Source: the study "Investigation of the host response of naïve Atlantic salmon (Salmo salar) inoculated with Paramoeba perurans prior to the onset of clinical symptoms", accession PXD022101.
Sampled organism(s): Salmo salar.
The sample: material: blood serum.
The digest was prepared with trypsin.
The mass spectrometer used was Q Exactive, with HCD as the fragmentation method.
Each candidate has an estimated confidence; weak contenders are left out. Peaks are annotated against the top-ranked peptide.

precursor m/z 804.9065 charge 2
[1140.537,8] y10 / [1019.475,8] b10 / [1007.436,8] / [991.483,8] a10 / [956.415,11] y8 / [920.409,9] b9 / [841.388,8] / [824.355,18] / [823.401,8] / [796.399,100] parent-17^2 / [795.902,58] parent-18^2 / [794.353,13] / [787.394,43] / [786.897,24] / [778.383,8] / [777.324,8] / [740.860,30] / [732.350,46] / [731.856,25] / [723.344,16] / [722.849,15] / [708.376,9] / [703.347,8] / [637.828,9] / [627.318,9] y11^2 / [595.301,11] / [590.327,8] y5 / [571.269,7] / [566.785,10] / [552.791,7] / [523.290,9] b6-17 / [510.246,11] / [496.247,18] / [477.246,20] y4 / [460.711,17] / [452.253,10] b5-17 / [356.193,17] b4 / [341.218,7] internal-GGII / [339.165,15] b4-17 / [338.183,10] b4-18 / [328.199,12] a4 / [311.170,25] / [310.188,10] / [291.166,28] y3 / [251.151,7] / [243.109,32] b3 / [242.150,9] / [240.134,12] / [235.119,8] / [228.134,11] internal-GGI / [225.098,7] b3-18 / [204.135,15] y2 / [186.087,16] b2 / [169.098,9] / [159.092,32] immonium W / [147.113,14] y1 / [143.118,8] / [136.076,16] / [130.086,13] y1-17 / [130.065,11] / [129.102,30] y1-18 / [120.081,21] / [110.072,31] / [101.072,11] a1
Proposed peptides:
1. QGGIIAIDNVLWSGK + a calcium ion in place of two protons (+37.947 Da) (site open) 90%